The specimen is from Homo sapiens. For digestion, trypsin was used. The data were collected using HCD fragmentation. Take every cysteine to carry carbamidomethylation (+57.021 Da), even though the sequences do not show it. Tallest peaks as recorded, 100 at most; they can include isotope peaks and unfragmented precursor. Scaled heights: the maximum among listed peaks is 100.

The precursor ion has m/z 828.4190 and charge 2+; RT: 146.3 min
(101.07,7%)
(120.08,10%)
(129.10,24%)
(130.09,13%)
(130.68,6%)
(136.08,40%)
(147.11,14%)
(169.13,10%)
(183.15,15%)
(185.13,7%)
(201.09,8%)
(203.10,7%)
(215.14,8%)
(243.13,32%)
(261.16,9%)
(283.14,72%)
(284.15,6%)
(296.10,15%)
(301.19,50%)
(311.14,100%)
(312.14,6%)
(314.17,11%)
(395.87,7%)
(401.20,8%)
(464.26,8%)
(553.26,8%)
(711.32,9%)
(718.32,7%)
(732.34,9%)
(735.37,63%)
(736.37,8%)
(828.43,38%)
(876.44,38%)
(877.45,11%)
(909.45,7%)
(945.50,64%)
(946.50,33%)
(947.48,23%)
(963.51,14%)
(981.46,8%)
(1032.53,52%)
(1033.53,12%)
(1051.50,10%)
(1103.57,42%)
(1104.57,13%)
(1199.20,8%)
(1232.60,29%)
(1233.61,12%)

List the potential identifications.
YFIEASPLPSSYPGK [0.99]

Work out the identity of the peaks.
F immonium = 120.08, y1-H2O = 129.10, y1-NH3 = 130.09, Y immonium = 136.08, y1 = 147.11, internal-EA = 201.09, internal-IE-CO = 215.14, internal-IE = 243.13, internal-FI = 261.16, a2 = 283.14, a2 13C = 284.15, y3 = 301.19, b2 = 311.14, b2 13C = 312.14, internal-IEA = 314.17, internal-IEAS = 401.20, y4 = 464.26, b4 = 553.26, y7 = 735.37, y7 13C = 736.37, y9 = 945.50, y9 13C = 946.50, y10 = 1032.53, y10 13C = 1033.53, y11 = 1103.57, y12 = 1232.60, y12 13C = 1233.61

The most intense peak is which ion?
m/z 311.14 is assigned as b2, that is, the first 2 residues (YF), charge 1+.

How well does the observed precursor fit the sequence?
Using the theoretical m/z of 828.4194, one obtains an error of -0.5 ppm.